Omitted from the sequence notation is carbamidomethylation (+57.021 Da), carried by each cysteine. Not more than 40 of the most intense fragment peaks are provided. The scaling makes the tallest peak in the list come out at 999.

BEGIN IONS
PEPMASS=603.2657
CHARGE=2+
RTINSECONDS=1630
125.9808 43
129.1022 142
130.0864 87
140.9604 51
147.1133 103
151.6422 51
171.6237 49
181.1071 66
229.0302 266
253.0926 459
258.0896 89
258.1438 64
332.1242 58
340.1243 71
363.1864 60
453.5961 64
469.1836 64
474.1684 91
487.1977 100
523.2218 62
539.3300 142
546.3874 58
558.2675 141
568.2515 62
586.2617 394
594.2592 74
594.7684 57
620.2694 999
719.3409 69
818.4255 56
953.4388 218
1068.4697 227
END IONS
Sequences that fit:
1. HDSFVPCSEK (0.99)
Modifications: only the fixed ones | Bonds covered: 8 of 9 | Organism: Homo sapiens | Neutral mass: 1204.517 Da
Ions assigned: 147.1133 [y1], 363.1864 [y3], 523.2218 [y4], 620.2694 [y5], 719.3409 [y6], 953.4388 [y8], 1068.4697 [y9], 253.0926 [b2], 340.1243 [b3], 487.1977 [b4], 586.2617 [b5], 129.1022 [y1-H2O], 130.0864 [y1-NH3], 258.1438 [y2-H2O], 469.1836 [b4-H2O], 568.2515 [b5-H2O], 558.2675 [a5], 594.2592 [precursor-H2O(2+)], 258.0896 [int. PC], 474.1684 [int. PCSE]

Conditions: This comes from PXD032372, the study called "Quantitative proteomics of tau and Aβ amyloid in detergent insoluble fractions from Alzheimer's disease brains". The sample originates from Homo sapiens. Sample conditions: material: frontal cortex; clinical group: Alzheimer's disease. Digestion enzyme: trypsin. Instrument: Orbitrap Eclipse, HCD.